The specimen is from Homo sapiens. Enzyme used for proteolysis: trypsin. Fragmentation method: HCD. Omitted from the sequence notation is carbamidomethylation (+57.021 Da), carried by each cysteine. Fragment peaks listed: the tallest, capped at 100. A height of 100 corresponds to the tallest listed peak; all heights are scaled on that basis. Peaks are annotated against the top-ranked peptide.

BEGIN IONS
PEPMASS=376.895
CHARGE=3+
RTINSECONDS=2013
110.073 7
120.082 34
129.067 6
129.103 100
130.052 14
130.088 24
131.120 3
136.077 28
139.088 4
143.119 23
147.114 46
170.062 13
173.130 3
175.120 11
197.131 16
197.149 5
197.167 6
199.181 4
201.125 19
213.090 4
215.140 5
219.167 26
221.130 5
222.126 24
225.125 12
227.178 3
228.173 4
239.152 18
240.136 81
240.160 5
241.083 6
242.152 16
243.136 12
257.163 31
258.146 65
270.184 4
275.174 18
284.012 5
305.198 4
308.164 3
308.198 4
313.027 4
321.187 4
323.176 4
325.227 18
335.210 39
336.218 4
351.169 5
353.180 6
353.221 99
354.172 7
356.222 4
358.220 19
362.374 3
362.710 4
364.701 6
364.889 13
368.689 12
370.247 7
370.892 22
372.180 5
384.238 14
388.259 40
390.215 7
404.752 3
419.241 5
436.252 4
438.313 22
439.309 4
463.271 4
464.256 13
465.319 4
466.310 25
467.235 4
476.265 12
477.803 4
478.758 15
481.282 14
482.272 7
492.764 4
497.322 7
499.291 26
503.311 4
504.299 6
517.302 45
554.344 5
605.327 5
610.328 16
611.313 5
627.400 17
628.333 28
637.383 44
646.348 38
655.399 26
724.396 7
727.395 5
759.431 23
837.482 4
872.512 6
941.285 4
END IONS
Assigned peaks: 147.114 [y1] | 275.174 [y2] | 388.259 [y3] | 517.302 [y4] | 646.348 [y5] | 759.431 [y6] | 872.512 [y7] | 257.163 [b2] | 370.247 [b3] | 129.103 [y1-H2O] | 130.088 [y1-NH3] | 258.146 [y2-NH3] | 499.291 [y4-H2O] | 628.333 [y5-H2O] | 239.152 [b2-H2O] | 240.136 [b2-NH3] | 120.082 [b2-H2O++] | 353.221 [b3-NH3] | 465.319 [b4-H2O] | 466.310 [b4-NH3] | 724.396 [b6-NH3] | 837.482 [b7-NH3] | 419.241 [b7-NH3++] | 370.892 [p-H2O+++] | 199.181 [internal IL-CO] | 215.140 [internal LE-CO] | 225.125 [internal LE-H2O] | 227.178 [internal IL] | 242.152 [internal LQ] | 243.136 [internal LE] | 354.172 [internal LEE-H2O] | 356.222 [internal ILE] | 372.180 [internal LEE]
Putative peptide: QKILEELQK (confidence 0.99)
Modified residues: none; Calculated monoisotopic mass: 1127.6550 Da; Share of listed intensity explained: 56%; Cleavages seen: 7 of 8; Protein: Ankyrin repeat domain-containing protein 17 (ANKRD17, O75179); Location: 863-871; Neutral mass: 1127.663 Da; Residues whose order the peaks leave open: Q1-K2